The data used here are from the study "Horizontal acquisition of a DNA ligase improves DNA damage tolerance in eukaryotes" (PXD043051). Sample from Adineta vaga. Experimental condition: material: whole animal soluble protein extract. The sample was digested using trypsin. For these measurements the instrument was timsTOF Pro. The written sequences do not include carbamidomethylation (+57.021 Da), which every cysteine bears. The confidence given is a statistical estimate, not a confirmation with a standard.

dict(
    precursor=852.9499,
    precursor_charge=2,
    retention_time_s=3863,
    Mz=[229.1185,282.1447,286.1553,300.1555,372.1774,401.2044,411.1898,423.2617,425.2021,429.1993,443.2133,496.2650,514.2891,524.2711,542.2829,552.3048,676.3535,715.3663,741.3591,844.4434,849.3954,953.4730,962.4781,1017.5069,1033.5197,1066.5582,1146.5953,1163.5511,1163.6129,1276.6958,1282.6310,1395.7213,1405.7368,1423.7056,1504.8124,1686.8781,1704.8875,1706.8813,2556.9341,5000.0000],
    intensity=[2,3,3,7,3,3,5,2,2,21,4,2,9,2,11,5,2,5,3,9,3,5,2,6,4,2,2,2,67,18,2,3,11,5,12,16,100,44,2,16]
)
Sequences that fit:
1) EAVELPLTHYELYK, probability 99%
Elemental formula: C80H121N17O24 | Theoretical neutral mass: 1703.8770 Da | Backbone bonds with an ion: 10 of 13 | Observed mass: 1703.885 Da
Fragment ions:
229.1185	internal VE
282.1447	b3-18
300.1555	b3
401.2044	a4
411.1898	b4-18
423.2617	y3
429.1993	b4
514.2891	a5
524.2711	b5-18
542.2829	b5
552.3048	y4
715.3663	y5
741.3591	internal PLTHYE
953.4730	y7
1066.5582	y8
1146.5953	y9-17
1163.6129	y9
1276.6958	y10
1282.6310	b11
1395.7213	b12
1405.7368	y11
1504.8124	y12
1704.8875	precursor